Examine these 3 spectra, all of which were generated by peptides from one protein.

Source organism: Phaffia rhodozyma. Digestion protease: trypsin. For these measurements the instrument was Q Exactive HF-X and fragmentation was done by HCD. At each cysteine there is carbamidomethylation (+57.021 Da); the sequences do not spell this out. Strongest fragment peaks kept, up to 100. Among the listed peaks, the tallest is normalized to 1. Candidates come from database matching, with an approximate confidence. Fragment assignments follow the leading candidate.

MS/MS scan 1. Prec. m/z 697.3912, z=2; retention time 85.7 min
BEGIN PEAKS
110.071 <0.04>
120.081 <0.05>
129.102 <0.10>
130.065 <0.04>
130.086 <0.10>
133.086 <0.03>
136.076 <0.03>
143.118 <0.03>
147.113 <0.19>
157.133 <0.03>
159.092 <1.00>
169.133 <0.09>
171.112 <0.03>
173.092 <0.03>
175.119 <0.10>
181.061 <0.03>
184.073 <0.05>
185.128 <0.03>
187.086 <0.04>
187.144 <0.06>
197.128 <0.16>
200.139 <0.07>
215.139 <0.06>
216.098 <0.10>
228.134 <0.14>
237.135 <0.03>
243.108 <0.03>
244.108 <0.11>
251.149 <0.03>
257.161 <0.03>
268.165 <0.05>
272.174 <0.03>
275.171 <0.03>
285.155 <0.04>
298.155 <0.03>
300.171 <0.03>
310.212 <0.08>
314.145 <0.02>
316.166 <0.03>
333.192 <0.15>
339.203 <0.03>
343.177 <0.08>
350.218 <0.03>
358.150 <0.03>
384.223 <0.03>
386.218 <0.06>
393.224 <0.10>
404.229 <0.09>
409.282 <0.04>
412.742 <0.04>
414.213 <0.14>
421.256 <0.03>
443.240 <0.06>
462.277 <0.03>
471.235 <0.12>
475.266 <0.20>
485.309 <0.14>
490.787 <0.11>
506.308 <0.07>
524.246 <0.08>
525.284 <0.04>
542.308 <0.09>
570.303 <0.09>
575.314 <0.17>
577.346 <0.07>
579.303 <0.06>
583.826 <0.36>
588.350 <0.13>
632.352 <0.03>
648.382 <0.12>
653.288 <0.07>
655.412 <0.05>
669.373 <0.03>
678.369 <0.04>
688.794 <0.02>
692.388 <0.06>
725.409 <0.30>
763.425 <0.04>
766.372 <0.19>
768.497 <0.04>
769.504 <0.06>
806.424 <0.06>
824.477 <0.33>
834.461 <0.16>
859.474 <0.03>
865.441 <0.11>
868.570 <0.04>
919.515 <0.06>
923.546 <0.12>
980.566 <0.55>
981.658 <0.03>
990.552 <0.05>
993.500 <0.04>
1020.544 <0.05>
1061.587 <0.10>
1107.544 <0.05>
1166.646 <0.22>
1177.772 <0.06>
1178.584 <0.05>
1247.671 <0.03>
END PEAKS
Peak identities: imm(H) at 110.071 | y1-H2O at 129.102 | y1-NH3 at 130.086 | internal GI-CO at 143.118 | y1 at 147.113 | internal IA-CO at 157.133 | imm(W) at 159.092 | internal GI at 171.112 | internal IA at 185.128 | a3 at 200.139 | b3 at 228.134 | internal VH at 237.135 | internal WG at 244.108 | internal HI at 251.149 | internal IW-CO at 272.174 | internal IW at 300.171 | y2-NH3 at 316.166 | y2 at 333.192 | internal WGV at 343.177 | internal VHI at 350.218 | y3-H2O at 386.218 | internal GVVH at 393.224 | y3 at 404.229 | y7++ at 412.742 | b4 at 414.213 | internal VHIA at 421.256 | a5 at 443.240 | y8++ at 462.277 | b5 at 471.235 | y4 at 475.266 | y9++ at 490.787 | a6 at 542.308 | b6 at 570.303 | y10-NH3++ at 575.314 | y10++ at 583.826 | y5 at 588.350 | b7 at 669.373 | y6 at 725.409 | b8 at 806.424 | y7 at 824.477 | b9 at 919.515 | y8 at 923.546 | y9 at 980.566 | b10 at 990.552 | b11 at 1061.587 | y10 at 1166.646 | b12 at 1247.671
Interpretation: GGIWGVVHIAAWK
Confidence: 99%

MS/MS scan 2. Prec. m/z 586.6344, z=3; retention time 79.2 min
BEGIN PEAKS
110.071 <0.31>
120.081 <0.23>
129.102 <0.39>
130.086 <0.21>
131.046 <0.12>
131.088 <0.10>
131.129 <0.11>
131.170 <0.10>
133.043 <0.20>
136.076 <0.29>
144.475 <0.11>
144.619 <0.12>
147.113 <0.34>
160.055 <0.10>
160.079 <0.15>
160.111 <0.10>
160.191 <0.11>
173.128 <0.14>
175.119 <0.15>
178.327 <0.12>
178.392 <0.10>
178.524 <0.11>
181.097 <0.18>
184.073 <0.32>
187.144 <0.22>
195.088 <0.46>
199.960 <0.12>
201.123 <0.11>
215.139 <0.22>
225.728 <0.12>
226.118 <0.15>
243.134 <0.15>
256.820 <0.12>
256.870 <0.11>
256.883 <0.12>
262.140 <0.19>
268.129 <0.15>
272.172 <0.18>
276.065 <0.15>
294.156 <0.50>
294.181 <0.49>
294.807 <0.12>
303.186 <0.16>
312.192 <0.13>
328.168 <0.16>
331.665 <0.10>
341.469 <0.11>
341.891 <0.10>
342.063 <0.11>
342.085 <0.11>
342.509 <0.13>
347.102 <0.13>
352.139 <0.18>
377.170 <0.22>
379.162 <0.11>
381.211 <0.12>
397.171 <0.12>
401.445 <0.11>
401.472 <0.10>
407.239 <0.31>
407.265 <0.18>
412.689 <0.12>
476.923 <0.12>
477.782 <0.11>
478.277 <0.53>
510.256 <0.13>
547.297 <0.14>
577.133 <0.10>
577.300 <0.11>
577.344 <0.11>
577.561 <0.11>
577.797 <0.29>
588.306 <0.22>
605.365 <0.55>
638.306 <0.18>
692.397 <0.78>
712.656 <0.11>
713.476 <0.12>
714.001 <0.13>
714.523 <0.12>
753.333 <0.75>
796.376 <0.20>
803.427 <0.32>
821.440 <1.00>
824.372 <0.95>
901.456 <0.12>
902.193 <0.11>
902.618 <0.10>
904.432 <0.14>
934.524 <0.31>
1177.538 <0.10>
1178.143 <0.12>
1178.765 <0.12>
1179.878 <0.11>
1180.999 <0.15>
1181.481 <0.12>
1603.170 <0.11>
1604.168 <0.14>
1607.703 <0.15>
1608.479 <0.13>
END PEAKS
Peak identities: imm(H) at 110.071 | imm(F) at 120.081 | y1-H2O at 129.102 | y1-NH3 at 130.086 | imm(C(cam)) at 133.043 | y1 at 147.113 | internal TL-CO at 187.144 | b2 at 195.088 | internal TL at 215.139 | internal LE at 243.134 | internal CD at 276.065 | b3 at 294.156 | y2 at 294.181 | y5++ at 303.186 | internal PTL at 312.192 | internal ACD at 347.102 | b7++ at 377.170 | b4 at 407.239 | y3 at 407.265 | b8++ at 412.689 | b5 at 478.277 | y5 at 605.365 | b6 at 638.306 | y6 at 692.397 | b7 at 753.333 | a8 at 796.376 | y7-H2O at 803.427 | y7 at 821.440 | b8 at 824.372 | y8 at 934.524
Interpretation: GHVLACDALESPTLFK
Confidence: 99%

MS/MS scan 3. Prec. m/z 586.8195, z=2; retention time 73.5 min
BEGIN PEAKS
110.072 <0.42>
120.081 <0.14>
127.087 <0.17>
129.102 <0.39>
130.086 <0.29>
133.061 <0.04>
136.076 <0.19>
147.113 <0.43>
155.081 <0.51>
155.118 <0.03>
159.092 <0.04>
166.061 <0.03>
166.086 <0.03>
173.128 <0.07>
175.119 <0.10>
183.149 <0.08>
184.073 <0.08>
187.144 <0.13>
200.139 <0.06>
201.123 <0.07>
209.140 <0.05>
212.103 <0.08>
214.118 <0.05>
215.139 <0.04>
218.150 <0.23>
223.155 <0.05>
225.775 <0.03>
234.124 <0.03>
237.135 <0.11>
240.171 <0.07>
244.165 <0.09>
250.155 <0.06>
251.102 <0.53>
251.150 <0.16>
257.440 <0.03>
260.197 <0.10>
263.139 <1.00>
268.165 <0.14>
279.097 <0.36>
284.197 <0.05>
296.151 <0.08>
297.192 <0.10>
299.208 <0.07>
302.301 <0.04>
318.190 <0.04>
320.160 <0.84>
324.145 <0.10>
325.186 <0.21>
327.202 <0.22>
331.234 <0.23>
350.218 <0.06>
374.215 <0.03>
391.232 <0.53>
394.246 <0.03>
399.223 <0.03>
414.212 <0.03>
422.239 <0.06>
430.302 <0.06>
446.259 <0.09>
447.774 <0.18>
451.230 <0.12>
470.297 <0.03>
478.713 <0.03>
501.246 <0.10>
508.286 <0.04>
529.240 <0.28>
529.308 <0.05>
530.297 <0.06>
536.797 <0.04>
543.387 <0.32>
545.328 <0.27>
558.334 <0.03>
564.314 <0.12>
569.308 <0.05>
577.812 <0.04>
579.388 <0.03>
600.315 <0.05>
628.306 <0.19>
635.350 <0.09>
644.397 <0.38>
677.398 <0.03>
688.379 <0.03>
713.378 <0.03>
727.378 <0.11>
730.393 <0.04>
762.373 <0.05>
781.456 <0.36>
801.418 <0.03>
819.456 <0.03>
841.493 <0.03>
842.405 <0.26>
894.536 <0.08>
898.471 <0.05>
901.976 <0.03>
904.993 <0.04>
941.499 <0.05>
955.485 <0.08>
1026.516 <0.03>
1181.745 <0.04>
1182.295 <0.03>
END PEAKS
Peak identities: imm(H) at 110.072 | y1-H2O at 129.102 | y1-NH3 at 130.086 | imm(Y) at 136.076 | y1 at 147.113 | y2-H2O at 200.139 | y2-NH3 at 201.123 | internal HV-CO at 209.140 | y2 at 218.150 | internal LH-CO at 223.155 | internal HV at 237.135 | a2 at 251.102 | internal LH at 251.150 | b2 at 279.097 | y3 at 331.234 | internal LHV at 350.218 | y7++ at 391.232 | internal VDLA at 399.223 | internal YLH at 414.212 | y4 at 446.259 | y8++ at 447.774 | internal HVVD at 451.230 | a4 at 501.246 | b4 at 529.240 | y9++ at 529.308 | y5 at 545.328 | prec-H2O++ at 577.812 | a5 at 600.315 | b5 at 628.306 | y6 at 644.397 | b6 at 727.378 | y7 at 781.456 | b7 at 842.405 | y8 at 894.536 | b8 at 955.485 | b9 at 1026.516
Interpretation: DYLHVVDLAK
Confidence: 99%

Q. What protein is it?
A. UDP-glucose 4-epimerase (A0A0F7SJH6).

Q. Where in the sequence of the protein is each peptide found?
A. GGIWGVVHIAAWK (94-106), DYLHVVDLAK (255-264), GHVLACDALESPTLFK (265-280).

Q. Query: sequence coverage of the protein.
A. Residue count: 39 covered of 397 total (10%).